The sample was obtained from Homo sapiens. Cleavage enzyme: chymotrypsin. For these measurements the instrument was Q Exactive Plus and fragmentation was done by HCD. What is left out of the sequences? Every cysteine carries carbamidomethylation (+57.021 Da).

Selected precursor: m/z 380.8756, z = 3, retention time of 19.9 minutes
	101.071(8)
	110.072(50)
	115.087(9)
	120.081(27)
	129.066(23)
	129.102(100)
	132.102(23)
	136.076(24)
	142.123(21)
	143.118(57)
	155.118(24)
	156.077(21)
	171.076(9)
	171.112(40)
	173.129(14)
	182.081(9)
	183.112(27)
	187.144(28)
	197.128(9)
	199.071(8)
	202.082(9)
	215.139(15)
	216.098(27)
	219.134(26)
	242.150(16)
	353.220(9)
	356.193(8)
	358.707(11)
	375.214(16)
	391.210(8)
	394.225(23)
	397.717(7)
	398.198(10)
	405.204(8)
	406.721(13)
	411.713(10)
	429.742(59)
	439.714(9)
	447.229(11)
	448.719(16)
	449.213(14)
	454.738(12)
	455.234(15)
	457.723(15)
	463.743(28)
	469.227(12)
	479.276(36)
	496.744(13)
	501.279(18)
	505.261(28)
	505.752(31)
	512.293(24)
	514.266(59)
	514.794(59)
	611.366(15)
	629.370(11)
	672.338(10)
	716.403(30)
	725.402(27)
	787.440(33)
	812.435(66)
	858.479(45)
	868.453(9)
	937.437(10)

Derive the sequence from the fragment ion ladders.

Precursor m/z 380.8756 at 3+ works out to 1139.605 Da neutral mass.

From a start of water plus a proton (19.018), the y ions read from the C-terminal end:
y1 132.102: +113.084 = L/I
y2 219.134: +87.032 = S
y3 356.193: +137.059 = H
y4 512.293: +156.100 = R
y5 611.366: +99.073 = V
y6 725.402: +114.036 = N
y7 812.435: +87.033 = S
MH+ exceeds the last y ion by 328.18, corresponding to an unresolved gap

The steps fix <328.18>SNVRHSL, where a mass stands for residues that they leave open. Mass does not tell L from I, so L stands for either.

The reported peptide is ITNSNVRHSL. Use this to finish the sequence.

328.18 Da is ITN, whose residues add up to 328.175.
Whole peptide: calculated 1139.605 Da, measured 1139.605.

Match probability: 99%
Explained peaks: 132.102 (y1); 219.134 (y2); 356.193 (y3); 512.293 (y4); 611.366 (y5); 725.402 (y6); 812.435 (y7); 406.721 (y7++); 463.743 (y8++); 514.266 (y9++); 215.139 (b2); 505.261 (b9++); 397.717 (y7-H2O++); 454.738 (y8-H2O++); 455.234 (y8-NH3++); 505.752 (y9-NH3++); 197.128 (b2-H2O); 496.744 (b9-NH3++); 187.144 (a2); 110.072 (imm H)